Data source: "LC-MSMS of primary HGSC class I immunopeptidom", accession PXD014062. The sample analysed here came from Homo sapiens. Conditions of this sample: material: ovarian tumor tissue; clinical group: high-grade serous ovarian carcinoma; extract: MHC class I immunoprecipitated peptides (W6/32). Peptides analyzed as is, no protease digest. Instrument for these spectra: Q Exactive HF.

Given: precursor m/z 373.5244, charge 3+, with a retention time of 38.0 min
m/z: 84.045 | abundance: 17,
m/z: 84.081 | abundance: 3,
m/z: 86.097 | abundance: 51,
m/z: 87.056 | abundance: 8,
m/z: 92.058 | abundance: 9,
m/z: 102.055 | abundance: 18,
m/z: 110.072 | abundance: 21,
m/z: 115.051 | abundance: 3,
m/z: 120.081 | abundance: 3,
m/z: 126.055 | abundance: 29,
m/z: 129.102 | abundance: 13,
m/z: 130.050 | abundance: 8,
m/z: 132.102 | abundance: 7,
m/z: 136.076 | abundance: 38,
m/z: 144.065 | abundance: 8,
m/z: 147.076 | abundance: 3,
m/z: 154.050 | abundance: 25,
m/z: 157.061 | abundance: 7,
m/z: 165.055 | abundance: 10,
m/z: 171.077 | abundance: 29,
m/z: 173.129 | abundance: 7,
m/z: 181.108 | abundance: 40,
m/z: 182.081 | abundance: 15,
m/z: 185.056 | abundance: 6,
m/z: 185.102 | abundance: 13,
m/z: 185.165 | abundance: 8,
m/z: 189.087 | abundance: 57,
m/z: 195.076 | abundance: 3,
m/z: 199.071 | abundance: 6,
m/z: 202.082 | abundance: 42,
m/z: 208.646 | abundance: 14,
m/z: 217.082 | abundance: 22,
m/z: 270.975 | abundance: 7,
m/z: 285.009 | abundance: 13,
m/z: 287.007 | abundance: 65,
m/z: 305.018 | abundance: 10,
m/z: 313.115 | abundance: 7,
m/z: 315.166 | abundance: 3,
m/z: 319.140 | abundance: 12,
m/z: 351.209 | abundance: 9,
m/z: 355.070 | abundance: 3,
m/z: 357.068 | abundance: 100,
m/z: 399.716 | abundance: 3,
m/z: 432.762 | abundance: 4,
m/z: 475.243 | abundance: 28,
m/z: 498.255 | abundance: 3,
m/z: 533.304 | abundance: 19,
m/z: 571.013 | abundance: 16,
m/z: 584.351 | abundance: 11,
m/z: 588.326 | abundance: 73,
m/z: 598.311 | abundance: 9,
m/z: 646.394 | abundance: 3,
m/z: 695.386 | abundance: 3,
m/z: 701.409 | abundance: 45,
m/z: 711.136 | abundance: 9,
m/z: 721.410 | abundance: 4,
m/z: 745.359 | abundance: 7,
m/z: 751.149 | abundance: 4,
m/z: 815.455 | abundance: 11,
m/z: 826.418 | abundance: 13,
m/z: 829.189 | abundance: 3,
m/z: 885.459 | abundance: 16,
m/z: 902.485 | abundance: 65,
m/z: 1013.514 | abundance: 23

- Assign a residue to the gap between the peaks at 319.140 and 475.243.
  The peaks are 156.103 apart, matching arginine (R) with residue mass 156.101.

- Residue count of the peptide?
  The peptide is 9 residues long.

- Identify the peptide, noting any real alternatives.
  SESNIIRHY
Conf.: 99%

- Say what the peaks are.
  imm(E-H2O) at 84.045, imm(L/I) at 86.097, imm(N) at 87.056, imm(E) at 102.055, imm(H) at 110.072, imm(Y) at 136.076, y1 at 182.081, a2 at 189.087, b2-H2O at 199.071, int SN at 202.082, b2 at 217.082, int SNI at 315.166, y2 at 319.140, y5 2+ at 351.209, y6-NH3 2+ at 399.716, y3 at 475.243, y4 at 588.326, y5 at 701.409, y6 at 815.455, y7-NH3 at 885.459, y7 at 902.485, y8-H2O at 1013.514